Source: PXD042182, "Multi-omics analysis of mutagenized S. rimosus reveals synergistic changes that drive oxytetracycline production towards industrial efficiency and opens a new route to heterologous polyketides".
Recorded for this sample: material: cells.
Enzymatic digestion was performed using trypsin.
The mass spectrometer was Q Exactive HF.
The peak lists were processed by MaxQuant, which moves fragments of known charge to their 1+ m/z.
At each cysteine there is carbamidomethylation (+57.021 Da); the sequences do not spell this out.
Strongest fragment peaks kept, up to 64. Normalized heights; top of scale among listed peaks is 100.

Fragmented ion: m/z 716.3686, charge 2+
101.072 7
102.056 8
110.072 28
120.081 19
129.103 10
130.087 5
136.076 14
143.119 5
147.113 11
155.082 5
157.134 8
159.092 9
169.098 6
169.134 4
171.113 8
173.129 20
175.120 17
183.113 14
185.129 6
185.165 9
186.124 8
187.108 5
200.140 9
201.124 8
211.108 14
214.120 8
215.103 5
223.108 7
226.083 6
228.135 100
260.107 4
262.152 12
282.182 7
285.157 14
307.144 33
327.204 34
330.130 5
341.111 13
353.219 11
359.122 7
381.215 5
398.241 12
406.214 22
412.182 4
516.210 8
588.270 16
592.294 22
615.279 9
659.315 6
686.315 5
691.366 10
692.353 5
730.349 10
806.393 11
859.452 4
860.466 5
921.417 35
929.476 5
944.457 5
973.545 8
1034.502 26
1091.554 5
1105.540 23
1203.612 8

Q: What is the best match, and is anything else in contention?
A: LNVAIN(+0.98)DVWVCK (prob. 0.99)

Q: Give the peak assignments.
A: b2 = 228.135 | y7 = 921.417 | b3 = 327.204 | y2 = 307.144 | y8 = 1034.502 | y9 = 1105.540 | y4 = 592.294 | y3 = 406.214 | internal-NVA = 285.157 | b2-NH3 = 211.108 | b4 = 398.241 | y1 = 147.113 | y6 = 806.393 | y1-H2O = 129.103 | y5 = 691.366 | imm(W) = 159.092 | a2 = 200.140 | internal-VA = 171.113 | internal-N(+0.98)DVW = 516.210 | internal-NV = 214.120 | internal-NV-CO = 186.124 | internal-AI-CO = 157.134 | internal-AI = 185.129 | internal-N(+0.98)DV = 330.130 | b4-NH3 = 381.215 | y1-NH3 = 130.087 | internal-DV = 215.103 | internal-VA-CO = 143.119 | internal-DV-CO = 187.108 | internal-VC = 260.107

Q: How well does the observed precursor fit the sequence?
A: The expected m/z is 716.3687, making the error -0.1 ppm.

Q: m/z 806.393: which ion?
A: The ion observed at m/z 806.393 is y6. It represents the last 6 residues (DVWVCK), charge 1+.

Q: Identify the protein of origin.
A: Arginine biosynthesis bifunctional protein ArgJ (argJ, A0ABY3ZCK8), residues 322 to 333.